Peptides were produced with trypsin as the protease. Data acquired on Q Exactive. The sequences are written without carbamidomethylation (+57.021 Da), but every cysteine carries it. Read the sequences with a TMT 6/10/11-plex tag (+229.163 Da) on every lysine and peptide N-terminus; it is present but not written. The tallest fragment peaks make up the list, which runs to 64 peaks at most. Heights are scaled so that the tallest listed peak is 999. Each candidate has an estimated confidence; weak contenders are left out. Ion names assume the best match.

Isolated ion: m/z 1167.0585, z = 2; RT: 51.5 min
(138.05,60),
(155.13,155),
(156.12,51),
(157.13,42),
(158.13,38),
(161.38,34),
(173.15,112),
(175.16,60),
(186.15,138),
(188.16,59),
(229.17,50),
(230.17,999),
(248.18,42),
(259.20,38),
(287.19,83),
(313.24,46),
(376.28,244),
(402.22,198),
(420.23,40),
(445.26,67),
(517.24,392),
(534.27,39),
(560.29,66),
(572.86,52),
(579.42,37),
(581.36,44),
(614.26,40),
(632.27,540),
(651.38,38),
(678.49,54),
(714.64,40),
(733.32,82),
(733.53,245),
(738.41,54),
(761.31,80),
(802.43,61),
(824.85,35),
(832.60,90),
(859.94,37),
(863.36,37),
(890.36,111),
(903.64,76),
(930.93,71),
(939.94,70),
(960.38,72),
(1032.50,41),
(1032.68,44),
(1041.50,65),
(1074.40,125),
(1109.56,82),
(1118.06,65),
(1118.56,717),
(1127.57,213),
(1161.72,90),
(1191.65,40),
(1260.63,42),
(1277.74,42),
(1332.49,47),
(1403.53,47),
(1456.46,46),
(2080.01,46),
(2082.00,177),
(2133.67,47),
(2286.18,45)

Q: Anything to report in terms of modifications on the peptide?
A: Yes, specifically phosphorylation on S7.

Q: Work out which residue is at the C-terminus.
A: K (lysine).

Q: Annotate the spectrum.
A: 376.28 = y1+ +K, 733.53 = y2+ +K, 832.60 = y3+ +V, 903.64 = y4+ +A, 1032.68 = y5+ +E, 1161.72 = y6+ +E, 287.19 = b1+ +G, 402.22 = b2+ +D, 517.24 = b3+ +D, 632.27 = b4+ +D, 761.31 = b5+ +E, 890.36 = b6+ +E, 802.43 = y10-H3PO4++, 859.94 = y11-H3PO4++, 614.26 = b4-H2O+, 1074.40 = b8-H3PO4+, 1332.49 = b10-H3PO4+, 1403.53 = b11-H3PO4+, 259.20 = a1+, 733.32 = a5+, 1118.06 = prec-H3PO4++, 230.17 = cleaved tag

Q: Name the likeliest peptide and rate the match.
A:
- GDDDEES[+79.9663]DEEAVKK (prob. 99%)